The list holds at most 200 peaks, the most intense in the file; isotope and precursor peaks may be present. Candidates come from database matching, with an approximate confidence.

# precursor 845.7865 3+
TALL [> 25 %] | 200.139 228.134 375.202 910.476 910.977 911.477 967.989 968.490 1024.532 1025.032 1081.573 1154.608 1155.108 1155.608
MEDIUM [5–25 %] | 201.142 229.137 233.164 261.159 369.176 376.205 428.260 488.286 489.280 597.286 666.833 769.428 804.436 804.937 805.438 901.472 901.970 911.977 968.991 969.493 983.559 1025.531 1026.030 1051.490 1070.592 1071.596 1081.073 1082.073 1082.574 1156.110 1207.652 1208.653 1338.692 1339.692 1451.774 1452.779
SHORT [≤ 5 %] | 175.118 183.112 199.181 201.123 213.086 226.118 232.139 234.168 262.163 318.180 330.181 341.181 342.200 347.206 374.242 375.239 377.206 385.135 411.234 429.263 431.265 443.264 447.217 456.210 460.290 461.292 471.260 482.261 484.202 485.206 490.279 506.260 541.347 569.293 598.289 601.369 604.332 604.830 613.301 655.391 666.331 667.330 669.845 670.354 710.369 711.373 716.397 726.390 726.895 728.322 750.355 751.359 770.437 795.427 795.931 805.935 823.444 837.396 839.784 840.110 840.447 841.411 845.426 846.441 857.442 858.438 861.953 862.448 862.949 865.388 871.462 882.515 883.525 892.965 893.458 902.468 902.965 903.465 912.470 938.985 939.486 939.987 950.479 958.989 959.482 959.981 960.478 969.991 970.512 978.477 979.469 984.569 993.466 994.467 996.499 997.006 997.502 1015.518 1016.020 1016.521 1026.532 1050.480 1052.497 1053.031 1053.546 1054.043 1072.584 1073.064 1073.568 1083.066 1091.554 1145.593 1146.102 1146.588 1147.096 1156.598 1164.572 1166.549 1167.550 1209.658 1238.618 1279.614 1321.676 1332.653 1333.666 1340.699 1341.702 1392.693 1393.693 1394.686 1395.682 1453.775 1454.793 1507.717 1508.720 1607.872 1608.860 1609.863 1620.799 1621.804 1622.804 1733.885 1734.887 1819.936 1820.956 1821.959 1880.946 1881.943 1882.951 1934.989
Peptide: [Carbamidomethyl]-GLFIIDPDGVIMHSTINNLPVGR (confidence 75%); other (confidence 25%)
Neutral mass: 2534.338 Da
Peak identities:
200.14	a2+
910.48	y17++
910.98	y17++ 13C
228.13	b2+
375.20	b3+
911.48	y17++ 13C2
1155.11	y21++ 13C
1025.03	y19++ 13C
1024.53	y19++
1154.61	y21++
967.99	y18++
968.49	y18++ 13C
1155.61	y21++ 13C2
1081.57	y20++ 13C
1025.53	y19++ 13C2
428.26	y4+
1081.07	y20++
1207.65	y11+
488.29	b4+
968.99	y18++ 13C2
1070.59	y10+
1338.69	y12+
233.16	int LF-CO
911.98	y17++ 13C3
1082.07	y20++ 13C2
804.44	y15++
1156.11	y21++ 13C3
804.94	y15++ 13C
261.16	int LF
376.21	b3+ 13C
1339.69	y12+ 13C
1451.77	y13+
1208.65	y11+ 13C
1026.03	y19++ 13C3
201.14	a2+ 13C
1071.60	y10+ 13C
1452.78	y13+ 13C
901.97	y17-NH3++
229.14	b2+ 13C
983.56	y9+
769.43	y7+
969.49	y18++ 13C3
1082.57	y20++ 13C3
369.18	int PDGV
805.44	y15++ 13C2
901.47	y17-H2O++
902.47	y17-NH3++ 13C
726.39	y13++
429.26	y4+ 13C
482.26	int PDGVI
959.48	y18-NH3++
1340.70	y12+ 13C2
460.29	a4+
232.14	y2+
541.35	y5+
1209.66	y11+ 13C2
770.44	y7+ 13C
882.52	y8+
1453.78	y13+ 13C2
984.57	y9+ 13C
1819.94	y17+
604.33	y11++
726.90	y13++ 13C
1146.10	y21-NH3++
655.39	y6+
1607.87	y15+
861.95	y16++
234.17	int LF-CO 13C
613.30	int PDGVIM
1016.02	y19-NH3++
958.99	y18-H2O++
374.24	int LFI
175.12	y1+
1016.52	y19-NH3++ 13C
601.37	b5+
716.40	b6+
604.83	y11++ 13C
669.85	y12++
805.94	y15++ 13C3
902.97	y17-NH3++ 13C2
883.53	y8+ 13C
1145.59	y21-H2O++
262.16	int LF 13C
411.23	y4-NH3+
1015.52	y19-H2O++
347.21	a3+
839.78	p-H2O+++
960.48	y18-NH3++ 13C2
959.98	y18-NH3++ 13C
1341.70	y12+ 13C3
862.45	y16++ 13C
1881.94	b17+ 13C
213.09	int DP
1880.95	b17+
377.21	b3+ 13C2
342.20	int IID
862.95	y16++ 13C2
385.14	int DPDG
1882.95	b17+ 13C2
461.29	a4+ 13C
903.47	y17-NH3++ 13C3
1321.68	y12-NH3+

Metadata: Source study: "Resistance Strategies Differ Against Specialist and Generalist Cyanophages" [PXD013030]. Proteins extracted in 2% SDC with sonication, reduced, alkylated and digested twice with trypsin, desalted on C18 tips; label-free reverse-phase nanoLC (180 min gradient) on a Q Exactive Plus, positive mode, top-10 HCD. Sample details: organism: Synechococcus; treatment: cyanophage infection. Enzyme: trypsin. Note that fragmentation was by HCD.